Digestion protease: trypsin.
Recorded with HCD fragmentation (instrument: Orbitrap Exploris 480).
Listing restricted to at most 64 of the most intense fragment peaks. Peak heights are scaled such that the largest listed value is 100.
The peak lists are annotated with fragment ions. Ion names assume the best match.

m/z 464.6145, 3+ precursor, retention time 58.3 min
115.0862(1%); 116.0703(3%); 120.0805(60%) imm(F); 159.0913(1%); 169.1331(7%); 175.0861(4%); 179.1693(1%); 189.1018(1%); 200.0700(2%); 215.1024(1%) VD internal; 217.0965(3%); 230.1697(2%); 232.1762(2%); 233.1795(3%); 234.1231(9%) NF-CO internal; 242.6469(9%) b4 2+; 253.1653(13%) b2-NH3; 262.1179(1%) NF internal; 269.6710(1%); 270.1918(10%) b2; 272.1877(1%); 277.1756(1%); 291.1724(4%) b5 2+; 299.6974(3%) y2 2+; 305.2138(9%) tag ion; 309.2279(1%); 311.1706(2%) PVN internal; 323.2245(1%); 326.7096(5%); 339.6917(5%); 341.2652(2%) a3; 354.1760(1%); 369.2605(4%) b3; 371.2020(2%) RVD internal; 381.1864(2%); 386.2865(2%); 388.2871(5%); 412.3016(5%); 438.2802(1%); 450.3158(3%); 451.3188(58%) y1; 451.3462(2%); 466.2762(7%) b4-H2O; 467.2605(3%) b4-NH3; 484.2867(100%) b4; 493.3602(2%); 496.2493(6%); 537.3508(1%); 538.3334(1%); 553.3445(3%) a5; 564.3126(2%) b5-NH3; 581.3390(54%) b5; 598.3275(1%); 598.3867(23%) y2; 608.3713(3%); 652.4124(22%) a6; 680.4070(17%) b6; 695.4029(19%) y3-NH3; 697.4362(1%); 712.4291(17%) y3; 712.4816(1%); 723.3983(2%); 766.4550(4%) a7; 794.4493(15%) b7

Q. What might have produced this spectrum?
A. {"LRVDPVNFK[+304.2071]": "99%"}

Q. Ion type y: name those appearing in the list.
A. y1, y2 and y3.

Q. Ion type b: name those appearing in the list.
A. b2, b3, b4, b5, b6 and b7.

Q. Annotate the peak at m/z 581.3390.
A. The peak at m/z 581.3390 is assigned to b5, which represents the first 5 residues (LRVDP), charge 1+.